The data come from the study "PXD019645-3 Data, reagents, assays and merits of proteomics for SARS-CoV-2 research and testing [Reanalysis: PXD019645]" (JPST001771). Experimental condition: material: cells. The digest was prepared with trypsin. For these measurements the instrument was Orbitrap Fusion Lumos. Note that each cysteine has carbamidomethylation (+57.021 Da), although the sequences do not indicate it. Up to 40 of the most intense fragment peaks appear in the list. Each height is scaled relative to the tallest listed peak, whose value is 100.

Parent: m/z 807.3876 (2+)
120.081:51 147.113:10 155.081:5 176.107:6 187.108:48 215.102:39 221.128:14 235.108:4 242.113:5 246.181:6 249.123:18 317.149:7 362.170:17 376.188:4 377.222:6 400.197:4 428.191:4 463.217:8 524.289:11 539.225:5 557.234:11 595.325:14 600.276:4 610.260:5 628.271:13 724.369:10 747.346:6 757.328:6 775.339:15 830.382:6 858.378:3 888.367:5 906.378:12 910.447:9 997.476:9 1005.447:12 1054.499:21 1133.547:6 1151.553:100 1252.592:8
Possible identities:
1. DVFTPGSWEAFMVK	confident, 99%
Modified residues: none | Chemical formula: C76H108N16O21S | Bonds covered: 12 of 13 | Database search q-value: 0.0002 | Residues whose order the peaks leave open: D1-V2
Annotation: 120.081 is Imm-F | 147.113 is y1 | 155.081 is int(PG) | 187.108 is a2 | 215.102 is b2 | 221.128 is int(FT-CO) | 242.113 is int(PGS) | 246.181 is y2 | 249.123 is int(FT) | 362.170 is b3 | 377.222 is y3 | 428.191 is int(PGSW) | 463.217 is b4 | 524.289 is y4 | 557.234 is int(PGSWE) | 595.325 is y5 | 628.271 is int(PGSWEA) | 724.369 is y6 | 910.447 is y7 | 997.476 is y8 | 1054.499 is y9 | 1133.547 is y10-H2O | 1151.553 is y10 | 1252.592 is y11